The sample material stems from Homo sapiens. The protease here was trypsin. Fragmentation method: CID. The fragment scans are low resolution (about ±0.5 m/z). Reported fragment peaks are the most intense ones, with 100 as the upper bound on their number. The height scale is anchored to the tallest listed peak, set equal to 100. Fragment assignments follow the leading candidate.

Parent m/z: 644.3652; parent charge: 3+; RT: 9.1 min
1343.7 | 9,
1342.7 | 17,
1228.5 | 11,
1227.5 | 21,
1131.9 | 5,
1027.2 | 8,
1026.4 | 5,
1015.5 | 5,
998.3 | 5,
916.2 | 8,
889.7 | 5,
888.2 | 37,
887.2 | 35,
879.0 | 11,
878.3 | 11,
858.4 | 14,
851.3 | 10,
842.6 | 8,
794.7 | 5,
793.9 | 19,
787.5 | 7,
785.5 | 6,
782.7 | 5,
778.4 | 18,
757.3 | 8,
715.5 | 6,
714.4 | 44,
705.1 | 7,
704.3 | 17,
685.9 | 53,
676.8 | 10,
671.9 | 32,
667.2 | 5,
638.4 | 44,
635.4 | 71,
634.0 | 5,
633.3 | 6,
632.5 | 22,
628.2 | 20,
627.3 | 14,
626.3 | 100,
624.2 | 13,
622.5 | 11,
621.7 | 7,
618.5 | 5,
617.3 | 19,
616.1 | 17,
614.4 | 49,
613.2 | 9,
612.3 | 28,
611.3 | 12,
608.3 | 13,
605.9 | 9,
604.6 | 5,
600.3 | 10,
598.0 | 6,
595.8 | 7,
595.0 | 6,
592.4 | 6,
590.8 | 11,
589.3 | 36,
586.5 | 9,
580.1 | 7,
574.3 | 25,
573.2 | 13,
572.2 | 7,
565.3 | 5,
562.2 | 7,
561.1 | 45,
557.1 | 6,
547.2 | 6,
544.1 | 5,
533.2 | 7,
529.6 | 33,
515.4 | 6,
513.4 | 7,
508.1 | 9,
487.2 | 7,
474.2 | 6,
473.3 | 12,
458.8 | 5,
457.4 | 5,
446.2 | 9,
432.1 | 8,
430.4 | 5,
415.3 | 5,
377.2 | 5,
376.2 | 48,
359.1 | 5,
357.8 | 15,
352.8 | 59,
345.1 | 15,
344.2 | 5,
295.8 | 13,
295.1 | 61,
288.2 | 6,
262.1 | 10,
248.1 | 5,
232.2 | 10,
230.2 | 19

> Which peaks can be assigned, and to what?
{"295.1": "y3²⁺", "345.1": "b1", "352.8": "y4²⁺", "376.2": "y1", "377.2": "y1 13C", "432.1": "b2", "458.8": "y6²⁺", "508.1": "b5²⁺", "515.4": "y2-NH3", "529.6": "y10³⁺", "533.2": "a3", "561.1": "b3", "562.2": "b3 13C", "589.3": "y3", "614.4": "b7²⁺", "638.4": "prec-H2O³⁺", "671.9": "b8²⁺", "685.9": "y8²⁺", "704.3": "y4", "705.1": "y4 13C", "778.4": "b10²⁺", "793.9": "y10²⁺", "1015.5": "b5", "1227.5": "b7", "1228.5": "b7 13C", "1342.7": "b8", "1343.7": "b8 13C"}

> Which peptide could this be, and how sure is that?
[TMT6plex]-DSEPK[TMT6plex]PDDGRK[TMT6plex]
Certainty: 99%

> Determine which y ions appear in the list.
y1, y3, y4, y6, y8 and y10.

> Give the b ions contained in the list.
b1, b2, b3, b5, b7, b8 and b10.

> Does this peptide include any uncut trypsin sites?
1, C-terminal to R10.